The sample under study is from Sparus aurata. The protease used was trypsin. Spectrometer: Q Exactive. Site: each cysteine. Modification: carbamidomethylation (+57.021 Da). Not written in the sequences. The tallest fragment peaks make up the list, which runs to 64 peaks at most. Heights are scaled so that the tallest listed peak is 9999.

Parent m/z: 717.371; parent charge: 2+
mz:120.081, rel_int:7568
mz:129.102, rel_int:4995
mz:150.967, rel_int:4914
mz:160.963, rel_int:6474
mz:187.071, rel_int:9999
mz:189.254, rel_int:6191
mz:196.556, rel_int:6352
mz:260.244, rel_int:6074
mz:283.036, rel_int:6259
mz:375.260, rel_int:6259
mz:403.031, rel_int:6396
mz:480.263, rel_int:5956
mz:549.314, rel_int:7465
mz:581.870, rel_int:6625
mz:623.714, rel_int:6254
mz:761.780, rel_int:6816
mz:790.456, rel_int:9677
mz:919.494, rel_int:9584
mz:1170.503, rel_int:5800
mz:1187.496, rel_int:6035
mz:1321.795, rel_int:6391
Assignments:
549.314,y_4
790.456,y_6
919.494,y_7
187.071,b_2
120.081,F immonium
Likeliest peptide: EGLSQEQINFIR (confidence 0.90)
Elemental formula: C62H100N18O21; Calculated mass: 1432.7310 Da; Intensity explained: 31%; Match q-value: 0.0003; Organism: Sparus aurata; Measured neutral mass: 1432.727 Da